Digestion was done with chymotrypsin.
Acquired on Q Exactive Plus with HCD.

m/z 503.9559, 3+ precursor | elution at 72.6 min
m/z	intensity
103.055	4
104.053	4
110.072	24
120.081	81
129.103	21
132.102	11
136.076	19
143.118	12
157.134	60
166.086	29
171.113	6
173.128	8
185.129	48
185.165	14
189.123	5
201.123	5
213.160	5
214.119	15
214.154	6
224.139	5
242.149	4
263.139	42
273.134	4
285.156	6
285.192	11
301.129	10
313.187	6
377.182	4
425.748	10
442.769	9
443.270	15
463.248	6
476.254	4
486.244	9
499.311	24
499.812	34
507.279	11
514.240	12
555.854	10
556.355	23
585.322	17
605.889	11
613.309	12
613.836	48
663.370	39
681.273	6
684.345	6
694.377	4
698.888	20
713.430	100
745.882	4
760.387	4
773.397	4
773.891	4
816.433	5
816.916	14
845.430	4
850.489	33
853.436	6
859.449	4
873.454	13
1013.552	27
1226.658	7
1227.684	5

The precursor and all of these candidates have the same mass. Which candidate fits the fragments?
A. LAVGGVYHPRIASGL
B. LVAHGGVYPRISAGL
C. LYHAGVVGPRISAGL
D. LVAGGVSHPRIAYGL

Best fit: A

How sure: 99%
Peak identities: 132.102 (y1); 189.123 (y2); 713.430 (y7); 850.489 (y8); 425.748 (y8(2+)); 1013.552 (y9); 507.279 (y9(2+)); 585.322 (y11(2+)); 1226.658 (y12); 613.836 (y12(2+)); 663.370 (y13(2+)); 698.888 (y14(2+)); 185.129 (b2); 171.113 (y2-H2O); 157.134 (a2); 214.119 (internal VGG); 263.139 (internal VY); 273.134 (internal YH-CO); 285.156 (internal AVGG); 301.129 (internal YH); 313.187 (internal VGGV); 377.182 (internal GGVY); 110.072 (Imm-H); 136.076 (Imm-Y)